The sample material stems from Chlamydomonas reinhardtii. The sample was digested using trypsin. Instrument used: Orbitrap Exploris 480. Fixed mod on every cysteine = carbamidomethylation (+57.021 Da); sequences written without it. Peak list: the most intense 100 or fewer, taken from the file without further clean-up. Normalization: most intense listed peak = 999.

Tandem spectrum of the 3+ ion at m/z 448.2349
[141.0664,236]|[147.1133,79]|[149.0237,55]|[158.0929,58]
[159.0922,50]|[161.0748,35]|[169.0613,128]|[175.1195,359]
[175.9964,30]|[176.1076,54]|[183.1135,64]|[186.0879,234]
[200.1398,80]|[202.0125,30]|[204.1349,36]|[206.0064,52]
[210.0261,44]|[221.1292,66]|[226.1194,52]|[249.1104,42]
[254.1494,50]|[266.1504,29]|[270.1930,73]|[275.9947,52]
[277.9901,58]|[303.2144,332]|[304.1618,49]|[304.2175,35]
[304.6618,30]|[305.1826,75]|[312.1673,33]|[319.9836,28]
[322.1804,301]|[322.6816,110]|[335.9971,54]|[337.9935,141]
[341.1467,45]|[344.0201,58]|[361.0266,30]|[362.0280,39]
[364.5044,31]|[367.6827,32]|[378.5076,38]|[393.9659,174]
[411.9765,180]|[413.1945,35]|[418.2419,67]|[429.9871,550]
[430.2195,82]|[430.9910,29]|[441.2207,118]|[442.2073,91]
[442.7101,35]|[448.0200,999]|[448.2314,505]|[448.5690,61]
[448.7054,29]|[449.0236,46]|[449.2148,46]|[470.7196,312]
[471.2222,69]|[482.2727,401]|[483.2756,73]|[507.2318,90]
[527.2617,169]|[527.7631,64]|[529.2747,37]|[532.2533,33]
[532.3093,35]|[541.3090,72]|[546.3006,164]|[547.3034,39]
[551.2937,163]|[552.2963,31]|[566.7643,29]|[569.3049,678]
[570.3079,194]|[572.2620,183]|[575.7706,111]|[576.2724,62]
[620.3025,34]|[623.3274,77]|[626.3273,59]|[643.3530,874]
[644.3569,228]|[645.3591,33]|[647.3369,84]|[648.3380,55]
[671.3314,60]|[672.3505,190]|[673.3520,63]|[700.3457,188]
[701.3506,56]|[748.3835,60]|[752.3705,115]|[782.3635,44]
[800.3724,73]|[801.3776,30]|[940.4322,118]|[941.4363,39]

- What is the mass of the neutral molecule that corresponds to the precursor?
  M = (m/z − 1.00728) × 3 = 1341.683 Da.

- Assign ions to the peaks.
  y_1	175.1195
y_2	303.2144
y_3	418.2419
y_4	546.3006
y_5	643.3530
y_5^2	322.1804
b_2	270.1930
b_4	482.2727
b_5	569.3049
b_6	700.3457
y_1-17	158.0929
y_4-17	529.2747
y_5-17	626.3273
b_5-18	551.2937
a_5	541.3090
a_6	672.3505
internal PQD	341.1467
y_2+i	304.2175
y_5^2+i	322.6816
b_4+i	483.2756
y_4+i	547.3034
b_5-18+i	552.2963
b_5+i	570.3079
y_5+i	644.3569
y_5+2i	645.3591
a_6+i	673.3520
b_6+i	701.3506

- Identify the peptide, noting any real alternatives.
  RIPDSMPQDKR
Match confidence: 0.99
Other candidates: none

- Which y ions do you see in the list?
  y1, y2, y3, y4 and y5.

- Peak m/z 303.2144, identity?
  The peak at m/z 303.2144 is y_2: the last 2 residues (KR), charge 1+.